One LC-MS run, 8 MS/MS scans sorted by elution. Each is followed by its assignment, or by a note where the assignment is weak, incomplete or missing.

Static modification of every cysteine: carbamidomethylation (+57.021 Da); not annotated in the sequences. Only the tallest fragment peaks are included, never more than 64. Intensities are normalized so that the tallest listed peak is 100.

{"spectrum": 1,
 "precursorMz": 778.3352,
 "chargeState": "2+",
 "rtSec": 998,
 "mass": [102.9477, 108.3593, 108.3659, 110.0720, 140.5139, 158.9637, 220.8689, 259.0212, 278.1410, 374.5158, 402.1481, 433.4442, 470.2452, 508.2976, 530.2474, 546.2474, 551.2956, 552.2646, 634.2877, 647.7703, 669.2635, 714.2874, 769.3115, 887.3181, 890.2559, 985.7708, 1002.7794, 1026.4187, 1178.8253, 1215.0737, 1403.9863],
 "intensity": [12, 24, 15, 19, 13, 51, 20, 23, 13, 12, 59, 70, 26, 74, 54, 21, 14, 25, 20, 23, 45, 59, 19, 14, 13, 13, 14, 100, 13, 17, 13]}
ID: AELESDPPYMEM[Oxidation]K
Est. probability: 30%
Lower-ranked matches: AELESDPPYM[Oxidation]EMK (prob. 25%)
Too few site-determining ions to place the modification firmly.
Peak labels, assuming the first: 1026.42 = y8; 530.25 = b5

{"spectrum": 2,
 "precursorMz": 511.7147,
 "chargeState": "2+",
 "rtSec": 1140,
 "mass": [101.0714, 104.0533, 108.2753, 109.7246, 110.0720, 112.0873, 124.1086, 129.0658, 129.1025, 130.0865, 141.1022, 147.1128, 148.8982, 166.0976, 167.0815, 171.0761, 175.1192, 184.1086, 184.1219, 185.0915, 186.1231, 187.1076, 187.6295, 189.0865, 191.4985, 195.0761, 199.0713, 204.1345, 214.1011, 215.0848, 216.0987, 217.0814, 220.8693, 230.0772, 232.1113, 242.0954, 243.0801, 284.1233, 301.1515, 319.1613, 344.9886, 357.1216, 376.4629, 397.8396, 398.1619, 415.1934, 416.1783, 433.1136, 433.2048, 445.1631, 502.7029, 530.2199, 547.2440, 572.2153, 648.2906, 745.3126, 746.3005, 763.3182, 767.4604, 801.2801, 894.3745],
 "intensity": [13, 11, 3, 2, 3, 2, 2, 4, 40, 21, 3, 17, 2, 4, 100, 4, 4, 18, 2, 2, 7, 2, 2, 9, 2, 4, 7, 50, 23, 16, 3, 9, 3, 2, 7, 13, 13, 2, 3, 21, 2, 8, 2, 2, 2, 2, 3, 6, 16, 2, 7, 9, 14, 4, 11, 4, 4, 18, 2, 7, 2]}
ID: QMDTNNDGK
Est. probability: 99%
Lower-ranked matches: none
Precursor mass error: +1.3 ppm
Bond coverage: 8 of 8
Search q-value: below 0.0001
Order not fixed by the main ion series: none
Peak labels: 147.11 = y1; 204.13 = y2; 319.16 = y3; 433.20 = y4; 547.24 = y5; 648.29 = y6; 763.32 = y7; 894.37 = y8; 129.10 = y1-H2O; 130.09 = y1-NH3; 186.12 = y2-H2O; 187.11 = y2-NH3; 301.15 = y3-H2O; 415.19 = y4-H2O; 416.18 = y4-NH3; 530.22 = y5-NH3; 745.31 = y7-H2O; 746.30 = y7-NH3; 242.10 = b2-H2O; 243.08 = b2-NH3; 357.12 = b3-H2O; 572.22 = b5-H2O; 801.28 = b7-H2O; 101.07 = a1; 232.11 = a2; 502.70 = p-H2O++; 189.09 = DT-CO internal; 199.07 = DT-H2O internal; 216.10 = TN internal; 217.08 = DT internal; 230.08 = ND internal; 104.05 = imm. M

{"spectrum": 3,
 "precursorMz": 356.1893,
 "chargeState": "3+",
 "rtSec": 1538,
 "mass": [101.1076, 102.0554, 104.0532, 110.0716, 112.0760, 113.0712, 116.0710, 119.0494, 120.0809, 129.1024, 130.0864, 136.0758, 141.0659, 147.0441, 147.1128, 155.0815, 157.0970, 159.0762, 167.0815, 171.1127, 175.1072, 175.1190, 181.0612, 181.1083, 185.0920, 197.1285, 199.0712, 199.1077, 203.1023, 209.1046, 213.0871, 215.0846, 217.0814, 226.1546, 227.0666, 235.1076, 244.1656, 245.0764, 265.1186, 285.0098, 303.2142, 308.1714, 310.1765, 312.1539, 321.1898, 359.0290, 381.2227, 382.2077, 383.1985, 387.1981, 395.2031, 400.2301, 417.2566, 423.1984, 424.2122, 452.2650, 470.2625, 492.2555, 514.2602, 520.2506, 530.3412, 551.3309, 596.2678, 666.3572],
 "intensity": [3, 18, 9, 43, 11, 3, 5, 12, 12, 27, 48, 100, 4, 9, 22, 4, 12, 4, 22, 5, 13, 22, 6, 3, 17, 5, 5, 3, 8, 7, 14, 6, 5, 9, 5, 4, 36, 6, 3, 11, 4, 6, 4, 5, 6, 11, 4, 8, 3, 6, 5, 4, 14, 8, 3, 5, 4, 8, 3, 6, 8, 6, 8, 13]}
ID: TTTPDVAHPK
Est. probability: 99%
Lower-ranked matches: none
Precursor mass error: +0.6 ppm
Bond coverage: 8 of 9
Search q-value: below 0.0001
Source protein: Oxidation resistance protein 1 (Oxr1, Q4KMM3)
Order not fixed by the main ion series: none
Peak labels: 147.11 = y1; 244.17 = y2; 381.22 = y3; 452.27 = y4; 551.33 = y5; 666.36 = y6; 382.21 = y7++; 203.10 = b2; 129.10 = y1-H2O; 130.09 = y1-NH3; 226.15 = y2-H2O; 185.09 = b2-H2O; 175.11 = a2; 308.17 = VAH internal; 312.15 = PDV internal; 423.20 = DVAH internal; 520.25 = PDVAH internal; 101.11 = imm. K; 110.07 = imm. H

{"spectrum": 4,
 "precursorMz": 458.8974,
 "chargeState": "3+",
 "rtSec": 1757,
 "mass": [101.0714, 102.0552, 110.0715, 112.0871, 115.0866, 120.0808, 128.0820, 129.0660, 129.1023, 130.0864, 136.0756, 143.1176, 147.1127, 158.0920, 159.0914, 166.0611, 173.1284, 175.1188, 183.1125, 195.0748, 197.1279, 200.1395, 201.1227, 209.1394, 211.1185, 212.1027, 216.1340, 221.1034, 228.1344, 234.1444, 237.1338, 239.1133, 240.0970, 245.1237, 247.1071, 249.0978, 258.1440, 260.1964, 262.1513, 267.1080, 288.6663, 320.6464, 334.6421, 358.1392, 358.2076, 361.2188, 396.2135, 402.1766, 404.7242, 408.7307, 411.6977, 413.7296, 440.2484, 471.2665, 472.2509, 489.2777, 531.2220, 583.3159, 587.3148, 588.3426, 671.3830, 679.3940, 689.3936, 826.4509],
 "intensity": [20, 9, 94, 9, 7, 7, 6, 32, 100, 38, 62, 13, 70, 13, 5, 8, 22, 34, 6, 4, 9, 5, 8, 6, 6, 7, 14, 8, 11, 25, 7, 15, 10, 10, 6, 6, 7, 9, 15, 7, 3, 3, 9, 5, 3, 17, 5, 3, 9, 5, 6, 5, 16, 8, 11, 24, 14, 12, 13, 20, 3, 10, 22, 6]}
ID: QQYEHTVQVSR
Est. probability: 99%
Lower-ranked matches: none
Precursor mass error: +1.2 ppm
Bond coverage: 7 of 10
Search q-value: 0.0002
Source protein: SEC14-like protein 2 (Sec14l2, Q99J08)
Order not fixed by the main ion series: Q1-E4
Peak labels: 175.12 = y1; 262.15 = y2; 361.22 = y3; 489.28 = y4; 588.34 = y5; 689.39 = y6; 826.45 = y7; 413.73 = y7++; 158.09 = y1-NH3; 245.12 = y2-NH3; 471.27 = y4-H2O; 472.25 = y4-NH3; 671.38 = y6-H2O; 404.72 = y7-H2O++; 239.11 = b2-H2O; 240.10 = b2-NH3; 402.18 = b3-H2O; 531.22 = b4-H2O; 334.64 = b5-H2O++; 101.07 = a1; 173.13 = TV-CO internal; 183.11 = TV-H2O internal; 200.14 = VQ-CO internal; 201.12 = TV internal; 228.13 = VQ internal; 249.10 = EH-H2O internal; 267.11 = EH internal; 102.06 = imm. E; 110.07 = imm. H; 112.09 = imm. R-NH3; 136.08 = imm. Y

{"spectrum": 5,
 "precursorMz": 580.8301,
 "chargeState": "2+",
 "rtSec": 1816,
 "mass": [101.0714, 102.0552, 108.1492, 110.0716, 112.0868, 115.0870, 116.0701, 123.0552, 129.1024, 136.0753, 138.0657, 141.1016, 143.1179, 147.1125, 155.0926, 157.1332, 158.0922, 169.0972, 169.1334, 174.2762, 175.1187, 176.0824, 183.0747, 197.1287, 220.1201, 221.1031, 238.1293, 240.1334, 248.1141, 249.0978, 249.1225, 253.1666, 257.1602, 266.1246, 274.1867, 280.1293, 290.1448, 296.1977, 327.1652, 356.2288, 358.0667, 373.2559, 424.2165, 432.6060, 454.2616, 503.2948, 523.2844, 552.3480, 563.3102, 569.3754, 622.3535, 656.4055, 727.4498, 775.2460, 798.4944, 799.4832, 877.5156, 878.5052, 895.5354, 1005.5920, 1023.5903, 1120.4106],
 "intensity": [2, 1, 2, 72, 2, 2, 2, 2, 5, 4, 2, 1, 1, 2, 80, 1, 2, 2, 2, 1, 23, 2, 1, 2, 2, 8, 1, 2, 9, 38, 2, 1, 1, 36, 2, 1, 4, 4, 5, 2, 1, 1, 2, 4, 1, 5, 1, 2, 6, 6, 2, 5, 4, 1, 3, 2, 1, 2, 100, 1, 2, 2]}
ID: HQPAASPVVVR
Est. probability: 99%
Lower-ranked matches: none
Precursor mass error: -0.5 ppm
Bond coverage: 8 of 10
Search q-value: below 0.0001
Source protein: Myelin-associated oligodendrocyte basic protein (Mobp, Q9D2P8)
Order not fixed by the main ion series: P3-A4, P7-V8
Peak labels: 175.12 = y1; 274.19 = y2; 373.26 = y3; 569.38 = y5; 656.41 = y6; 727.45 = y7; 895.54 = y9; 1023.59 = y10; 266.12 = b2; 158.09 = y1-NH3; 257.16 = y2-NH3; 356.23 = y3-NH3; 552.35 = y5-NH3; 877.52 = y9-H2O; 878.51 = y9-NH3; 1005.59 = y10-H2O; 503.29 = y10-H2O++; 248.11 = b2-H2O; 249.10 = b2-NH3; 238.13 = a2; 141.10 = PA-CO internal; 169.10 = PA internal; 169.13 = PV-CO internal; 197.13 = PV internal; 240.13 = PAA internal; 296.20 = PVV internal; 327.17 = PAAS internal; 424.22 = PAASP internal; 523.28 = PAASPV internal; 101.07 = imm. Q; 110.07 = imm. H; 112.09 = imm. R-NH3

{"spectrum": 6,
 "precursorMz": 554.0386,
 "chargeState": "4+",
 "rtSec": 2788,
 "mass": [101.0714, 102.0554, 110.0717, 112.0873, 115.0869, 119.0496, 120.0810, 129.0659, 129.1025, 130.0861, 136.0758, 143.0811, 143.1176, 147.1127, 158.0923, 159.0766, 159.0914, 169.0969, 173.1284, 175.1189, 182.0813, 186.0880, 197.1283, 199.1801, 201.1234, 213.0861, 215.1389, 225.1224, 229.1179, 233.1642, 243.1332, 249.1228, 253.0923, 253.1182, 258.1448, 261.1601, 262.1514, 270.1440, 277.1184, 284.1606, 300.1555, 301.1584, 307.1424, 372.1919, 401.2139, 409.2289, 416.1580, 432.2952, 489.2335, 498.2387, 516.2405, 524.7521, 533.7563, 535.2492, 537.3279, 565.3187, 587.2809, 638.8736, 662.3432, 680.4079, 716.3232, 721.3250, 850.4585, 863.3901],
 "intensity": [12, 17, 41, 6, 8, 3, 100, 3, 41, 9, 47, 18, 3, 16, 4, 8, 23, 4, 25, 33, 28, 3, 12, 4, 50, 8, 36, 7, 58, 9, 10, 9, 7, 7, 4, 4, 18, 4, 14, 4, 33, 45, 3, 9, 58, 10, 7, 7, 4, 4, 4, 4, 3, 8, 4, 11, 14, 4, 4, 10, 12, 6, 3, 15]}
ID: TLRGHLAKIYAMHWGTDSR
Est. probability: 90%
Lower-ranked matches: none
Precursor mass error: -3.2 ppm
Bond coverage: 6 of 18
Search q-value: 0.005
Order not fixed by the main ion series: T1-L2, R3-H5, L6-H13, G15-D17
Peak labels: 175.12 = y1; 262.15 = y2; 535.25 = y5; 721.33 = y6; 215.14 = b2; 565.32 = b5; 158.09 = y1-NH3; 197.13 = b2-H2O; 537.33 = a5; 110.07 = imm. H; 112.09 = imm. R-NH3; 136.08 = imm. Y; 159.09 = imm. W
Apparently also in the isolation window: ELFEADPER, 2+, precursor 553.26. Ions: 243.13 = b2; 401.21 = y3; 516.24 = y4; 587.28 = y5; 716.32 = y6; 863.39 = y7

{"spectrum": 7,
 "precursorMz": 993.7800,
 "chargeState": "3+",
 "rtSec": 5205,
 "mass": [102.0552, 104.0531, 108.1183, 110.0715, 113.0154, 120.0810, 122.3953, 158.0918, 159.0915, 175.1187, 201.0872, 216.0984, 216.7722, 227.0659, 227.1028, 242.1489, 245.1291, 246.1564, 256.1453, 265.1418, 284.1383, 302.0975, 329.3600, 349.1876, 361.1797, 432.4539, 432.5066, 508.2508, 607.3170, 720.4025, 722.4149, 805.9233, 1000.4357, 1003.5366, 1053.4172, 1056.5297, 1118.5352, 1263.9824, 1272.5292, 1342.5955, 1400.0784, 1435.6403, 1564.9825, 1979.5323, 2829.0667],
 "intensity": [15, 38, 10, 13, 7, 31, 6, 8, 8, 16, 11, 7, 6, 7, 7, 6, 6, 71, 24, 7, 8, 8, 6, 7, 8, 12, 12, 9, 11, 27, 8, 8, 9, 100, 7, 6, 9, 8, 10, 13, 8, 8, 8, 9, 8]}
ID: EDGFTAEHLAAEAMAADMDPWLVFDAR
Est. probability: 90%
Lower-ranked matches: none
Precursor mass error: -1.1 ppm
Bond coverage: 10 of 26
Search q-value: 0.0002
Source protein: UPF0696 protein C11orf68 homolog (Bles03, Q8VD62)
Order not fixed by the main ion series: E1-G3, F4-L9, A10-A13, M14-D19, P20-W21
Peak labels: 175.12 = y1; 246.16 = y2; 361.18 = y3; 508.25 = y4; 607.32 = y5; 720.40 = y6; 1003.54 = y8; 302.10 = b3; 1000.44 = b9; 1342.60 = b13; 158.09 = y1-NH3; 227.07 = b2-H2O; 102.06 = a1; 201.09 = AE internal; 256.15 = PW-CO internal; 284.14 = PW internal; 104.05 = imm. M; 110.07 = imm. H; 120.08 = imm. F; 159.09 = imm. W

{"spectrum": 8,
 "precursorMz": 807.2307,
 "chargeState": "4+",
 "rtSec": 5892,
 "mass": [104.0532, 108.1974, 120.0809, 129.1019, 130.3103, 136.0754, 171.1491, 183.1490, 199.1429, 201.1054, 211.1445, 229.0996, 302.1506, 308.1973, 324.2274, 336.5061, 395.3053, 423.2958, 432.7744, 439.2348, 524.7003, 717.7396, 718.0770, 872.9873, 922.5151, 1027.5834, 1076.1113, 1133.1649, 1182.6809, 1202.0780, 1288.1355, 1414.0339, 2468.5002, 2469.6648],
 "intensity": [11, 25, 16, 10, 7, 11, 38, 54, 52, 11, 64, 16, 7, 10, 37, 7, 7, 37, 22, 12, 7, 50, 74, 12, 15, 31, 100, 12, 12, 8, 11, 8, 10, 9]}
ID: VVLPMPILVLPPIVMSMLEKTALLQARPR
Est. probability: 60%
Lower-ranked matches: none
Peak labels: 872.99 = y15++; 922.52 = y16++; 1027.58 = y18++; 1076.11 = y19++; 717.74 = y19+++; 199.14 = b2; 171.15 = a2; 308.20 = LPP internal; 324.23 = PIL internal; 423.30 = PILV internal; 439.23 = LPMP internal; 104.05 = imm. M; 718.08 = y19+++ 13C

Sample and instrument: The origin of the sample is Mus musculus. Hippocampi homogenised in 25 mM ammonium bicarbonate, digested in-solution with trypsin, and analysed by label-free LC-MS/MS on a Q Exactive. The enzyme used for digestion was trypsin. MS/MS acquired on Q Exactive.